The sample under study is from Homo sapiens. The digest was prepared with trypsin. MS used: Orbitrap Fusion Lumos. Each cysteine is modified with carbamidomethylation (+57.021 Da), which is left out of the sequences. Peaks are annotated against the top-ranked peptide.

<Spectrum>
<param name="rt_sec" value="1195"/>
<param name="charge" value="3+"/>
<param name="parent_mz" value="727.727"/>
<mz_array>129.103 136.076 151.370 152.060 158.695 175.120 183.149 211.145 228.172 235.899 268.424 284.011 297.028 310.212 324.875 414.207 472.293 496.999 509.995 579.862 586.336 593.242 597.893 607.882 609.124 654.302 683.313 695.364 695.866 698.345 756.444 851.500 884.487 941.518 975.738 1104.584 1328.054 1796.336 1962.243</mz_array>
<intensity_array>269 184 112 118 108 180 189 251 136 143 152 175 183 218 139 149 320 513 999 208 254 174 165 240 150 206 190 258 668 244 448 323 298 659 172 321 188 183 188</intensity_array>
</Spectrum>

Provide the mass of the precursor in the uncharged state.
In daltons, 2180.159, from (m/z − 1.00728) × 3.

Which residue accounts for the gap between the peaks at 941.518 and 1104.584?
The spacing of 163.066 matches tyrosine (Y), whose residue mass is 163.063.

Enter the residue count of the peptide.
20 residues.

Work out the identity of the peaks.
175.120 is y1+, 472.293 is y4+, 586.336 is y5+, 756.444 is y7+, 884.487 is y8+, 941.518 is y9+, 1104.584 is y10+, 211.145 is b2+, 310.212 is b3+, 851.500 is b8+, 183.149 is a2+, 136.076 is imm Y

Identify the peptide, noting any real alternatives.
PIVKPQTSPEYGQGINPISR
Estimated confidence: 0.99

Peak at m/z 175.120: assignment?
The ion observed at m/z 175.120 is y1+. It represents the last residue (R), charge 1+.

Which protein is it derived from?
Double-stranded RNA-binding protein Staufen homolog 1 (STAU1, O95793), residues 271 to 290.

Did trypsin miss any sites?
None were missed.